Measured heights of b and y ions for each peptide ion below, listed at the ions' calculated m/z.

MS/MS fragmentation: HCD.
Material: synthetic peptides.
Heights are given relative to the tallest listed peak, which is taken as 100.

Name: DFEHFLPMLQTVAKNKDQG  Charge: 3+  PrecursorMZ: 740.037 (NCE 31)
204.098   17 "y2"
263.103   11 "b2"
319.125   6 "y3"
345.182   2 "y6^2"
380.701   11 "y7^2"
392.145   4 "b3"
395.182   4 "b6^2"
430.235   13 "y8^2"
443.708   33 "b7^2"
447.220   11 "y4"
480.759   15 "y9^2"
509.229   11 "b8^2"
529.204   41 "b4"
544.788   9 "y10^2"
561.263   24 "y5"
565.771   17 "b9^2"
601.330   9 "y11^2"
629.800   6 "b10^2"
676.273   52 "b5"
680.324   15 "b11^2"
689.358   30 "y6"
715.377   57 "y13^2"
760.395   65 "y7"
771.919   22 "y14^2"
789.357   100 "b6"
845.453   20 "y15^2"
859.463   31 "y8"
886.445   7 "b15^2"
913.983   13 "y16^2"
950.493   6 "b16^2"
960.511   43 "y9"
978.504   2 "y17^2"
1008.006   4 "b17^2"
1017.450   56 "b8"
1088.569   15 "y10"
1130.534   30 "b9"
1201.654   6 "y11"
1258.593   7 "b10"
1429.747   4 "y13"

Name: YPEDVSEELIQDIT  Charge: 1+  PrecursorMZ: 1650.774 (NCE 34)
261.123   24 "b2"
390.166   27 "b3"
476.235   7 "y4"
505.193   100 "b4"
589.319   5 "y5"
604.261   69 "b5"
691.293   22 "b6"
820.336   29 "b7"
949.379   84 "b8"
1062.463   65 "b9"
1175.547   20 "b10"
1418.632   13 "b12"

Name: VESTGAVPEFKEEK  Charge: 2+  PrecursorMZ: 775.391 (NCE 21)
147.113   4 "y1"
229.118   14 "b2"
276.155   9 "y2"
316.150   5 "b3"
405.198   2 "y3"
417.198   2 "b4"
474.219   3 "b5"
533.293   4 "y4"
545.257   19 "b6"
567.295   2 "y10^2"
617.819   8 "y11^2"
644.325   31 "b7"
661.335   52 "y12^2"
680.361   4 "y5"
725.857   13 "y13^2"
870.420   2 "b9"
906.457   100 "y7"
1005.525   18 "y8"
1076.562   7 "y9"
1133.584   16 "y10"
1234.631   7 "y11"
1274.626   6 "b12"
1321.663   13 "y12"
1403.669   4 "b13"

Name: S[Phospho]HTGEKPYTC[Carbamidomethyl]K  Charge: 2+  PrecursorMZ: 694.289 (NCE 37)
147.113   29 "y1"
305.065   31 "b2"
307.143   87 "y2"
408.191   48 "y3"
571.254   20 "y4"
668.307   100 "y5"
796.402   19 "y6"
982.466   30 "y8"
1083.514   33 "y9"